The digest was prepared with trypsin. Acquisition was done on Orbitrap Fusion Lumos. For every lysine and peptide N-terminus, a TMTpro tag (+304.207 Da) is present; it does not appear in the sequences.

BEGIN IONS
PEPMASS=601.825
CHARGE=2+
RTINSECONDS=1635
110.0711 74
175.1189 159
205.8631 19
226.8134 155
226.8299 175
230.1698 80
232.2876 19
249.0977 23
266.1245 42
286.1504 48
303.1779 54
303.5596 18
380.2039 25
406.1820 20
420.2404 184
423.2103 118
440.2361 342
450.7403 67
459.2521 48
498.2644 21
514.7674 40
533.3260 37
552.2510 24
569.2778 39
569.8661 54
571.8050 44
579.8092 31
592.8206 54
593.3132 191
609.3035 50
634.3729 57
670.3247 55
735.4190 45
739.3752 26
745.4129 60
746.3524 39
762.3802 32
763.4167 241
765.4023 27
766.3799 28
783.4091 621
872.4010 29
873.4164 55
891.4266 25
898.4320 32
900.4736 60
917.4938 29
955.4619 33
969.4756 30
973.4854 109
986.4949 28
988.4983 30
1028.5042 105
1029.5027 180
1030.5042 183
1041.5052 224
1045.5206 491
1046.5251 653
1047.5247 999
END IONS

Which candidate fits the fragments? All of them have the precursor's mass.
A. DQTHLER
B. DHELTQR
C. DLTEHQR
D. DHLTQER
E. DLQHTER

C fits best. How many b and y ions does each candidate match? 4 for A, 7 for B, 13 for C, 4 for D and 6 for E.

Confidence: 99%
Peak identities: [(110.0711, "immonium H"), (175.1189, "y1"), (286.1504, "y2-NH3"), (303.1779, "y2"), (420.2404, "b1"), (423.2103, "y3-NH3"), (440.2361, "y3"), (450.7403, "b5++"), (514.7674, "b6++"), (533.3260, "b2"), (552.2510, "y4-NH3"), (569.2778, "y4"), (592.8206, "p-H2O++"), (593.3132, "p-NH3++"), (634.3729, "b3"), (670.3247, "y5"), (735.4190, "a4"), (763.4167, "b4"), (765.4023, "y6-H2O"), (766.3799, "y6-NH3"), (783.4091, "y6"), (900.4736, "b5")]